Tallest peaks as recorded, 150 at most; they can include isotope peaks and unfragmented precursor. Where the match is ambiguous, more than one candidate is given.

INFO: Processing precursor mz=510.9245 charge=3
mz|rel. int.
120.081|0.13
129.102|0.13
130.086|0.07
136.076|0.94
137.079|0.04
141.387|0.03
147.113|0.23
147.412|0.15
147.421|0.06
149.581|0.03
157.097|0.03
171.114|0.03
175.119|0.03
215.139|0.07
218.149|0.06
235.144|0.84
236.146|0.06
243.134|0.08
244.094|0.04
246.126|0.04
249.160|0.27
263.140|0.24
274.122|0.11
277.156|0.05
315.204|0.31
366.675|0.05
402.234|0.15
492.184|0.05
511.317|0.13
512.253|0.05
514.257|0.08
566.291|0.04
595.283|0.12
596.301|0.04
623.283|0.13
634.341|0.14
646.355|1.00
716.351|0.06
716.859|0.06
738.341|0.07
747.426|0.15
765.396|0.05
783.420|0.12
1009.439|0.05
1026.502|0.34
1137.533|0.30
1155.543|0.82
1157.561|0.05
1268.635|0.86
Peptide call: VYIENEHPFSPAK
ID confidence: secure, 99%
Close rivals: none
Modifications: none | Calculated monoisotopic mass: 1529.7514 Da | Cleavages seen: 10 of 12 | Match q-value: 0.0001 | Protein: Leucine-rich PPR motif-containing protein, mitochondrial (LOC113497831, A0A7E5VYJ3) | Organism: Trichoplusia ni | Neutral mass: 1529.752 Da | Order taken from the database: N5-E6, P8-F9
Explained peaks: 646.355 [y6] | 136.076 [imm Y] | 1268.635 [y11] | 235.144 [a2] | 1155.543 [y10] | 1026.502 [y9] | 315.204 [y3] | 1137.533 [y10-H2O] | 249.160 [int(YI-CO)] | 263.140 [b2] | 147.113 [y1] | 402.234 [y4] | 129.102 [y1-H2O] | 120.081 [imm F] | 783.420 [y7] | 243.134 [int(IE)] | 130.086 [y1-NH3] | 215.139 [int(IE-CO)] | 236.146 [a2 isotope] | 716.351 [y12++] | 716.859 [y12++ isotope] | 218.149 [y2] | 277.156 [int(YI)] | 765.396 [y7-H2O] | 244.094 [int(EN)] | 137.079 [imm Y isotope]

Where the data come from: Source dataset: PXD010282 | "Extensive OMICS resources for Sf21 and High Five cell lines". Species in the dataset: Spodoptera frugiperda and Trichoplusia ni. Sample details: strain: High Five; material: cells; extract: tryptic peptides, high pH reversed-phase prefractionated; method: MaxQuant Andromeda peak list, HCD FTMS. Digestion of the proteins employed trypsin. Processing: isotope clusters collapsed and converted to charge 1; other peaks left as measured.